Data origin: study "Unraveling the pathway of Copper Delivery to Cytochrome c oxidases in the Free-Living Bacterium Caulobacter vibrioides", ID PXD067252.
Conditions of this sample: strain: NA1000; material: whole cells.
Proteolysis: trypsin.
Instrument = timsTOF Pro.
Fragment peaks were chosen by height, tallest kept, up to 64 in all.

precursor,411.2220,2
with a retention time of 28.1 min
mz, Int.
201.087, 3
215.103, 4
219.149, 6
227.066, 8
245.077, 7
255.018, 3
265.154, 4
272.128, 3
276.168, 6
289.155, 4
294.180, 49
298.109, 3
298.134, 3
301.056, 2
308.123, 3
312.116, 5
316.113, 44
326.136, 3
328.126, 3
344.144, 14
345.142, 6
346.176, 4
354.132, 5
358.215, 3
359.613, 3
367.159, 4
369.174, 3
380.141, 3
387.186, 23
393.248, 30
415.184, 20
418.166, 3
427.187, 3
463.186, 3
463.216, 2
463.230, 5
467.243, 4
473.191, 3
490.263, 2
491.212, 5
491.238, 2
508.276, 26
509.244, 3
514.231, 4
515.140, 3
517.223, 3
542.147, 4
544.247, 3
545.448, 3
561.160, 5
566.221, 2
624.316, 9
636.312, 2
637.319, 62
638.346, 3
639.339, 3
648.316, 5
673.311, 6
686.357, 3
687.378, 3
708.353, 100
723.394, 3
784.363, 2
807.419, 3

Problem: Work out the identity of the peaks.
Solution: {"201.087": "int AE", "215.103": "int DV", "227.066": "int ED-H2O", "245.077": "int ED", "276.168": "y2-H2O", "294.180": "y2", "316.113": "int AED", "326.136": "int EDV-H2O", "344.144": "int EDV", "393.248": "y3", "415.184": "int AEDV", "490.263": "y4-H2O", "491.212": "int EDVF", "508.276": "y4", "637.319": "y5", "708.353": "y6"}

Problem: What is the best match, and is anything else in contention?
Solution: LAEDVFK
How sure: very high, 99%

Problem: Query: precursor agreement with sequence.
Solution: The deviation from the calculated m/z of 411.2238 is -4.4 ppm.

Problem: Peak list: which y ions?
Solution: y2, y3, y4, y5 and y6.

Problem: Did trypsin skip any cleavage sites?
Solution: The peptide contains none.

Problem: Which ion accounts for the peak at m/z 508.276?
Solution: The m/z 508.276 peak is y4, meaning the last 4 residues (DVFK), charge 1+.